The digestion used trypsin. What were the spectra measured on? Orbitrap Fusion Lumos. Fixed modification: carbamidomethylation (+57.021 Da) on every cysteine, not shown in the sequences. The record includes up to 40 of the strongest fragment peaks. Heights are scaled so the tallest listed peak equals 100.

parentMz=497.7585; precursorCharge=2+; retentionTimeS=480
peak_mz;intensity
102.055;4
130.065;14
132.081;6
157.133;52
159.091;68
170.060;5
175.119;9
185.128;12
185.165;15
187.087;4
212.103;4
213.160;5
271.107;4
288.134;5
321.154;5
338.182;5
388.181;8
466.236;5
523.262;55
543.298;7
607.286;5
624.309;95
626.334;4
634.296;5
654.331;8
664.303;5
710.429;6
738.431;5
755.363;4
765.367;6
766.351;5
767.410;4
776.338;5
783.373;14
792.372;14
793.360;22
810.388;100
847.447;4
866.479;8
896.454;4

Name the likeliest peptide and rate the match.
ALWTGQYR
Estimated probability: 0.99

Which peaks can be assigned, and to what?
157.13 a2; 159.09 Imm-W; 175.12 y1; 185.13 b2; 288.13 internal-WT; 321.15 y2-NH3; 338.18 y2; 466.24 y3; 523.26 y4; 607.29 y5-NH3; 624.31 y5; 792.37 y6-H2O; 793.36 y6-NH3; 810.39 y6